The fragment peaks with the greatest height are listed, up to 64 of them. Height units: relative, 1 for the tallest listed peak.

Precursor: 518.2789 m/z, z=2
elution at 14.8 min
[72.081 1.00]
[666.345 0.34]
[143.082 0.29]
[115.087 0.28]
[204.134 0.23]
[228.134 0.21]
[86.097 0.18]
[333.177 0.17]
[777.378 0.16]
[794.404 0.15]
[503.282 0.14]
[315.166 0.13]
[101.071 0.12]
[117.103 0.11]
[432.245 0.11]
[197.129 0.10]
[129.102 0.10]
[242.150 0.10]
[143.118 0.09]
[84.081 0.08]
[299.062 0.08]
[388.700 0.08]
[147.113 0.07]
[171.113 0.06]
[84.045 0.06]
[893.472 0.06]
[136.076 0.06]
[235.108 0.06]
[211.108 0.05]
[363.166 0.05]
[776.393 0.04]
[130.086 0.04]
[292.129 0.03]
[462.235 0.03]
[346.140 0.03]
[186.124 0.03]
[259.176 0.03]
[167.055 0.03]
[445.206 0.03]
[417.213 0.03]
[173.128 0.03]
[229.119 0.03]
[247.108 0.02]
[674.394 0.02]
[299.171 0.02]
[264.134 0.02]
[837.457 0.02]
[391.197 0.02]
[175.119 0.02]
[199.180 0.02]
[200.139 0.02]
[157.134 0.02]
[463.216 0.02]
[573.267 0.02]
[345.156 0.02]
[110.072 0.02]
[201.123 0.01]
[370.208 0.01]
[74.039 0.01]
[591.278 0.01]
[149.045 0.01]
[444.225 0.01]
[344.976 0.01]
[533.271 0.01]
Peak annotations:
m/z 147.113: y1
m/z 204.134: y2
m/z 333.177: y3
m/z 432.245: y4
m/z 503.282: y5
m/z 666.345: y6
m/z 794.404: y7
m/z 893.472: y8
m/z 143.082: b2
m/z 242.150: b3
m/z 370.208: b4
m/z 533.271: b5
m/z 129.102: y1-H2O
m/z 130.086: y1-NH3
m/z 186.124: y2-H2O
m/z 315.166: y3-H2O
m/z 776.393: y7-H2O
m/z 777.378: y7-NH3
m/z 388.700: y7-H2O++
m/z 115.087: a2
m/z 143.118: internal AV-CO
m/z 171.113: internal AV
m/z 200.139: internal VQ-CO
m/z 201.123: internal VE-CO
m/z 211.108: internal VE-H2O
m/z 228.134: internal VQ
m/z 229.119: internal VE
m/z 235.108: internal YA
m/z 264.134: internal QY-CO
m/z 292.129: internal QY
m/z 299.171: internal AVQ
m/z 363.166: internal QYA
m/z 391.197: internal VQY
m/z 462.235: internal AVQY
m/z 463.216: internal YAVE
m/z 72.081: imm V
m/z 84.045: imm E-H2O
m/z 84.081: imm K-NH3
m/z 101.071: imm Q
m/z 136.076: imm Y
Peptide candidates:
1) AAVQYAVEGK (secure)
Protein match: Pyrophosphate--fructose 6-phosphate 1-phosphotransferase (pfp, A3DCA6); Protein positions: 323-332; Taxon: Acetivibrio thermocellus; Neutral mass: 1034.543 Da; Residues the ladder does not order: none

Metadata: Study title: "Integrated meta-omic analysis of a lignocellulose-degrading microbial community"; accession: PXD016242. Experimental condition: organism: SEM1b microbial consortium (Ruminiclostridium thermocellum, Coprothermobacter proteolyticus, Methanothermobacter thermautotrophicus and others); material: cells from culture; medium: spruce cellulose medium; time: 38 h. Proteins were proteolysed with trypsin. The measurements used Q Exactive as the mass spectrometer and HCD for fragmentation.